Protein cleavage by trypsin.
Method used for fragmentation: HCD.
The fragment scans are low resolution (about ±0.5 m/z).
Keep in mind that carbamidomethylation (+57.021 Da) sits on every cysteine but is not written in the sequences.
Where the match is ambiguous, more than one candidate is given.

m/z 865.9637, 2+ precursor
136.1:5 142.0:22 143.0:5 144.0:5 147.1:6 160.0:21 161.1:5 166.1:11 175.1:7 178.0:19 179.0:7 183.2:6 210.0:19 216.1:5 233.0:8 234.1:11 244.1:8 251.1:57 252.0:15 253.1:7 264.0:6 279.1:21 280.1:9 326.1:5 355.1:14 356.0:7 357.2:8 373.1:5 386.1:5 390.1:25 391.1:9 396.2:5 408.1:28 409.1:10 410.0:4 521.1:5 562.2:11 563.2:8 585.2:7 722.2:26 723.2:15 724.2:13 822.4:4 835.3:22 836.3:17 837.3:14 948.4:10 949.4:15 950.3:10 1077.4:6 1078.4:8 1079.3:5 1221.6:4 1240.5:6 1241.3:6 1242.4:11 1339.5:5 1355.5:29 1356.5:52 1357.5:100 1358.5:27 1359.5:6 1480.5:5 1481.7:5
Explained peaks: {"147.1": "y1", "585.2": "y5", "251.1": "b2", "1356.5": "b13", "357.2": "y3-H2O", "233.0": "b2-H2O", "234.1": "b2-NH3"}
Candidate peptides:
  LHPIANGNNQSPIDIK | 0.90
Modifications: none; Molecular formula: C75H123N23O24; Monoisotopic mass: 1729.9111 Da; Matched intensity: 17%; Backbone bonds with an ion: 4 of 15; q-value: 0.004